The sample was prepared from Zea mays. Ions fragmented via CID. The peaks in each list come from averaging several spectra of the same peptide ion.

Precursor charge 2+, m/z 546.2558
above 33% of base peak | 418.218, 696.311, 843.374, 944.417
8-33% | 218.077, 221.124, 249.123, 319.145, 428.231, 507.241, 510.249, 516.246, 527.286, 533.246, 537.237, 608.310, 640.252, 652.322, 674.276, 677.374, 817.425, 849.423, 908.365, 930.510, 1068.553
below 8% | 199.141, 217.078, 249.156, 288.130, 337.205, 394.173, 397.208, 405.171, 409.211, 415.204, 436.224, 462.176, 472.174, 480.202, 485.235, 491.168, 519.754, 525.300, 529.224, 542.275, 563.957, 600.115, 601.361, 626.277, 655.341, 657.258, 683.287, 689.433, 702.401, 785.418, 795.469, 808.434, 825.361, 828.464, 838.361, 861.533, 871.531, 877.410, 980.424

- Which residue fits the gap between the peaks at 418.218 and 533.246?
  The peaks are 115.028 apart, matching aspartate (D) with residue mass 115.027.

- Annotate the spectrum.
  a2 221.12
b2 249.12
y4 418.22
y5 533.25
parent-H2O++ 537.24
b5 674.28
y6 696.31
y7-H2O 825.36
y7 843.37
y8 944.42

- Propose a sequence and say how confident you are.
  FTFYDVDGK
Confidence: very strong
Alternative assignments: none

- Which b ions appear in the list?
  b2 and b5.

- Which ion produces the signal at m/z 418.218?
  At m/z 418.218: y4, corresponding to the last 4 residues (VDGK), charge 1+.

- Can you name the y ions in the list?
  y4, y5, y6, y7 and y8.